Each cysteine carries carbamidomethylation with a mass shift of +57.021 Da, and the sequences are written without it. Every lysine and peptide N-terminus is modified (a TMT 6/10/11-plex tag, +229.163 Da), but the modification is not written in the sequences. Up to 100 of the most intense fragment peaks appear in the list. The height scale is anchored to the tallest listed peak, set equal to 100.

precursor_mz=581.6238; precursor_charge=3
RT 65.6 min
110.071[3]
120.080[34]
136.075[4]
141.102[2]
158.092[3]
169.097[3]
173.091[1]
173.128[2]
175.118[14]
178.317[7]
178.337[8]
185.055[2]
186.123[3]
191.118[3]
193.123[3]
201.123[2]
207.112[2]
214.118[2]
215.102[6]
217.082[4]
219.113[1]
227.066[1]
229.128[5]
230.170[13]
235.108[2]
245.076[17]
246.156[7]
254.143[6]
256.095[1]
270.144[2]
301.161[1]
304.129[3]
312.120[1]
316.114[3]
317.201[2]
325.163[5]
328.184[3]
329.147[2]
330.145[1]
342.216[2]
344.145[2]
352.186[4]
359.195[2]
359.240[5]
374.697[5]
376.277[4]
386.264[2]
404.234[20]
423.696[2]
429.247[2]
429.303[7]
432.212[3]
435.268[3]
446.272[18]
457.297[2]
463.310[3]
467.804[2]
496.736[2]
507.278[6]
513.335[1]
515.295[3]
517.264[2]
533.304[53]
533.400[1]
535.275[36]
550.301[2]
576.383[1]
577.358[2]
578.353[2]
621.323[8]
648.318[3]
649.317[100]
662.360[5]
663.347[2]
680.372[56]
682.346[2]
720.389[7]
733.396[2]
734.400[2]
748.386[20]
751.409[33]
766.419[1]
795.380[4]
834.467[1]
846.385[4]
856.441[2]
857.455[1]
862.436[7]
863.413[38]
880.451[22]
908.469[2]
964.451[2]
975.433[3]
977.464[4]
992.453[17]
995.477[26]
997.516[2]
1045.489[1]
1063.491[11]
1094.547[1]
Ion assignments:
y1+ +R	175.118
y2+ +A	246.156
y3+ +L	359.240
y4+ +S	446.272
y5+ +S	533.304
y6+ +F	680.372
y7+ +A	751.409
y8+ +E	880.451
y9+ +D	995.477
y10+ +V	1094.547
b1+ +S	317.201
b2+ +S	404.234
b3+ +M	535.275
b4+ +N	649.317
b5+ +V	748.386
b6+ +D	863.413
b7+ +E	992.453
b8+ +A	1063.491
y1-NH3+	158.092
y2-NH3+	229.128
y3-NH3+	342.216
y4-NH3+	429.247
y5-H2O+	515.295
y6-H2O+	662.360
y6-NH3+	663.347
y7-H2O+	733.396
y8-H2O+	862.436
y8-NH3++	432.212
y9-H2O+	977.464
b3-H2O+	517.264
b6-NH3+	846.385
b7-NH3+	975.433
b8-H2O+	1045.489
a3+	507.278
a4+	621.323
a5+	720.389
int. SL-CO	173.128
int. NV-CO	186.123
int. AF-CO	191.118
int. SL	201.123
int. FS-CO	207.112
int. NV	214.118
int. VD	215.102
int. DE-CO	217.082
int. AF	219.113
int. DE-H2O	227.066
int. FS	235.108
int. DE	245.076
int. DEA	316.114
int. NVD	329.147
int. VDE	344.145
int. SSLA	359.195
imm(F)	120.080
cleaved tag	230.170
Sequences that fit: {"SSMNVDEAFSSLAR": "99%"}
Mods: only the fixed ones
Elemental formula: C70[13C]4H120N19[15N]O26S
Error: -0.7 ppm
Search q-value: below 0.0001
Observed mass: 1741.850 Da
Residues the ladder does not order: none

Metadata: Species: Homo sapiens. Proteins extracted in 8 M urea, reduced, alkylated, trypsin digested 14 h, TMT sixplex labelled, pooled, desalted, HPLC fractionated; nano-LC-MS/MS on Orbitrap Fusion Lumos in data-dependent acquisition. Protein cleavage by trypsin. The fragmentation method was HCD, and the measurements were made on Orbitrap Fusion Lumos.